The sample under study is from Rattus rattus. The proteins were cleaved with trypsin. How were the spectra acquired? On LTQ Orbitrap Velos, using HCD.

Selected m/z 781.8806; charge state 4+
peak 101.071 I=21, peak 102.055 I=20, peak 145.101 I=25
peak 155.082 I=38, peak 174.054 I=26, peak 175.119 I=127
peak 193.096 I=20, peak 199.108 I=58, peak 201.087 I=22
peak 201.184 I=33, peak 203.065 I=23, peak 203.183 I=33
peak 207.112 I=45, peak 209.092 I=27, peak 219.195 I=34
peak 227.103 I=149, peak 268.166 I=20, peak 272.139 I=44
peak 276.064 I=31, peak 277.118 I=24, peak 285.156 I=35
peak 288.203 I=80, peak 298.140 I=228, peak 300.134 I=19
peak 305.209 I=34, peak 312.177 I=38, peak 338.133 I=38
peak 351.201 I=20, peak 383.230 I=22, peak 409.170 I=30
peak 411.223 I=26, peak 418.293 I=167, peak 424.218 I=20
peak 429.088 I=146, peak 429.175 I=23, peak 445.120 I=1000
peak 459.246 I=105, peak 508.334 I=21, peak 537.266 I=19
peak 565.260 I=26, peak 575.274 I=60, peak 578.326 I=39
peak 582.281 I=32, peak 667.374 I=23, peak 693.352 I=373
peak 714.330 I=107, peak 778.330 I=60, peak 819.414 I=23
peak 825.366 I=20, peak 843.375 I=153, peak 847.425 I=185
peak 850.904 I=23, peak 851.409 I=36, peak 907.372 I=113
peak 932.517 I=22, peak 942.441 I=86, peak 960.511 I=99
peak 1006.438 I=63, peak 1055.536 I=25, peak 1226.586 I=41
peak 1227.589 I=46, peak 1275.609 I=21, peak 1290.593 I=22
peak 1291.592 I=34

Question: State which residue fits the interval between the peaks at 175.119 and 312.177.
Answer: The two peaks differ by 137.058; this matches histidine (H), residue mass 137.059.

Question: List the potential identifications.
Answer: {"[iTRAQ8plex]-IC[Carbamidomethyl]DPGLTSFEPEALGNLVEGM[Oxidation]DFHR": "confident, 99%"}

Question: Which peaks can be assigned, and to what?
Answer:
- y1, 175.119
- y2, 312.177
- y3, 459.246
- y6, 778.330
- y7, 907.372
- y8, 1006.438
- y11, 1290.593
- y15^2, 850.904
- b1, 418.293
- b2, 578.326
- b3, 693.352
- b5, 847.425
- b6, 960.511
- y6-CH4SO, 714.330
- y7-CH4SO, 843.375
- y8-CH4SO, 942.441
- y9-CH4SO, 1055.536
- y11-CH4SO, 1226.586
- a6, 932.517
- int(PGL), 268.166
- int(LGN), 285.156
- int(PEA), 298.140
- int(PEAL), 411.223
- int(PEALGN), 582.281
- imm(E), 102.055
- whole tag, 305.209
- y15^2 M+1, 851.409
- y11-CH4SO M+1, 1227.589
- y11 M+1, 1291.592

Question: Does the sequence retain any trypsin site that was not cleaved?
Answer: No missed sites.

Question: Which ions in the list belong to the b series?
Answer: b1, b2, b3, b5 and b6.

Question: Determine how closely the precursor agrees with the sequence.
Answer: The theoretical value, m/z 781.8810, yields a relative error of -0.5 ppm.